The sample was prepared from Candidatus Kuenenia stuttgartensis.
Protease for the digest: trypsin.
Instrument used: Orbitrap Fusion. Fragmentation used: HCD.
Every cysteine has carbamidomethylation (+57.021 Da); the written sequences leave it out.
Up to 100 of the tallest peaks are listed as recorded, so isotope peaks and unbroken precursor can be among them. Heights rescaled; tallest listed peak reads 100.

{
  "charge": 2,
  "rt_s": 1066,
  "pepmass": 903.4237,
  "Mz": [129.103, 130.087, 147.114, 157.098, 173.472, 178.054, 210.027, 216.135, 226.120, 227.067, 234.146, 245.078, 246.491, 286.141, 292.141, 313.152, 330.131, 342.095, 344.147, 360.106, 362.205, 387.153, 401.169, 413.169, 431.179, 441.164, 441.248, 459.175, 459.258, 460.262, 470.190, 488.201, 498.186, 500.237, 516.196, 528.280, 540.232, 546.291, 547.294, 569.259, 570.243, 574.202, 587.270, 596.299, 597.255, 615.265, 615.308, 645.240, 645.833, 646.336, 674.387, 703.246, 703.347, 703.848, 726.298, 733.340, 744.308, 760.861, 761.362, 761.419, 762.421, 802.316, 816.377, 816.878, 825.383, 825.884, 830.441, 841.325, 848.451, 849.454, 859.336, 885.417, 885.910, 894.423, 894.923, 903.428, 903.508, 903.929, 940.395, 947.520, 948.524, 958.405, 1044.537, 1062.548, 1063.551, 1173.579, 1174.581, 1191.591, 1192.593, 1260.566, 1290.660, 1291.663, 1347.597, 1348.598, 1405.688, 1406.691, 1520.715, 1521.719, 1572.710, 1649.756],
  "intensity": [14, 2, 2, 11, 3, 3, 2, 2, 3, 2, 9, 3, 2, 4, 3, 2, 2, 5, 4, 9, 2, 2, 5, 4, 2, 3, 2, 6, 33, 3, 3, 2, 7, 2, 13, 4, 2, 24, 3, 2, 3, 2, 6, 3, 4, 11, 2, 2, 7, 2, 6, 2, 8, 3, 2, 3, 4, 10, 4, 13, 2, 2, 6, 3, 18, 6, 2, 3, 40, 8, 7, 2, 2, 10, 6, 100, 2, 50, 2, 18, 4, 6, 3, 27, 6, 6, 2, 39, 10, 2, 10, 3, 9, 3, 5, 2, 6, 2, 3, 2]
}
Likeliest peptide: GVEDDVEDVSSKSPQSK
Confidence: high
Runners-up: none
Mods: none | Molecular formula: C73H120N20O33 | Theoretical neutral mass: 1804.8327 Da | Share of listed intensity explained: 93% | Bonds covered: 15 of 16 | Measured neutral mass: 1804.833 Da | Residues whose order the peaks leave open: G1-V2
Peak assignments: 129.103 is a2+; 130.087 is y1-NH3+; 147.114 is y1+; 157.098 is b2+; 216.135 is y2-H2O+; 226.120 is internal-PQ; 227.067 is internal-ED-H2O; 234.146 is y2+; 245.078 is internal-ED; 286.141 is b3+; 313.152 is internal-SPQ; 330.131 is internal-DDV; 342.095 is internal-EDD-H2O; 344.147 is internal-VED; 360.106 is internal-EDD; 362.205 is y3+; 401.169 is b4+; 431.179 is internal-EDVS; 441.248 is y4-H2O+; 459.175 is internal-VEDD; 459.258 is y4+; 460.262 is y4+ isotope; 488.201 is a5+; 498.186 is b5-H2O+; 516.196 is b5+; 528.280 is y5-H2O+; 546.291 is y5+; 547.294 is y5+ isotope; 587.270 is a6+; 596.299 is y11++; 597.255 is b6-H2O+; 615.265 is b6+; 645.833 is y12++; 646.336 is y12++ isotope; 674.387 is y6+; 703.347 is y13++; 703.848 is y13++ isotope; 726.298 is b7-H2O+; 744.308 is b7+; 760.861 is y14++; 761.362 is y14++ isotope; 761.419 is y7+; 762.421 is y7+ isotope; 816.377 is y15-H2O++; 816.878 is y15-H2O++ isotope; 825.383 is y15++; 825.884 is y15++ isotope; 830.441 is y8-H2O+; 841.325 is b8-H2O+; 848.451 is y8+; 849.454 is y8+ isotope; 859.336 is b8+; 894.423 is prec-H2O++; 894.923 is prec-H2O++ isotope; 903.428 is prec++; 903.929 is prec++ isotope; 940.395 is b9-H2O+; 947.520 is y9+; 948.524 is y9+ isotope; 958.405 is b9+; 1044.537 is y10-H2O+; 1062.548 is y10+; 1063.551 is y10+ isotope; 1173.579 is y11-H2O+; 1174.581 is y11-H2O+ isotope; 1191.591 is y11+; 1192.593 is y11+ isotope; 1260.566 is b12+; 1290.660 is y12+; 1291.663 is y12+ isotope; 1347.597 is b13+; 1348.598 is b13+ isotope; 1405.688 is y13+; 1406.691 is y13+ isotope; 1520.715 is y14+; 1521.719 is y14+ isotope; 1572.710 is b15+; 1649.756 is y15+